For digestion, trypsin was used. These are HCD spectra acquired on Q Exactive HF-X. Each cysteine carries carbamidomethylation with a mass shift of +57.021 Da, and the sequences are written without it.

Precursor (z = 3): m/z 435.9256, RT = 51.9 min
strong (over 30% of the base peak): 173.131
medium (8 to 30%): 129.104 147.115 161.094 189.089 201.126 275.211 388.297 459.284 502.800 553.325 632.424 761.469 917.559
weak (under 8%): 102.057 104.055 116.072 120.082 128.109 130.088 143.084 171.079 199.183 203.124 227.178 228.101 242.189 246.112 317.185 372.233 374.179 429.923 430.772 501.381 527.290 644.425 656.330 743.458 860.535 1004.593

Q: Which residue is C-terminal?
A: That is lysine (K).

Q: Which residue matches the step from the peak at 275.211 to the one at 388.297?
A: That is a gap of 113.086, so it matches leucine or isoleucine (L/I) (residue mass 113.084).

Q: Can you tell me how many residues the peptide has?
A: Number of residues: 12.

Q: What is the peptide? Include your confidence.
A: SLTSGVEMLLKK
How sure: 99%

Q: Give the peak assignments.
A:
- a2, 173.131
- y1-H2O, 129.104
- y6, 761.469
- b2, 201.126
- y10++, 553.325
- y8, 917.559
- int. TS-CO, 161.094
- y9++, 502.800
- int. TS, 189.089
- y1, 147.115
- y8++, 459.284
- y2, 275.211
- y5, 632.424
- y3, 388.297
- y4, 501.381
- int. TSG-H2O, 228.101
- int. TSG, 246.112
- immonium M, 104.055
- y9, 1004.593
- y1-NH3, 130.088
- int. LK, 242.189
- y7, 860.535
- immonium E, 102.057
- int. TS-H2O, 171.079
- b6-H2O, 527.290
- int. LL-CO, 199.183
- int. EML, 374.179
- y6-H2O++, 372.233
- b7-H2O, 656.330
- y7++, 430.772
- y6-H2O, 743.458
- p-H2O+++, 429.923
- int. LL, 227.178

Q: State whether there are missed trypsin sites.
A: 1 found, after K11.

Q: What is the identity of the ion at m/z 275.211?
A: m/z 275.211 corresponds to y2, i.e. the last 2 residues (KK), charge 1+.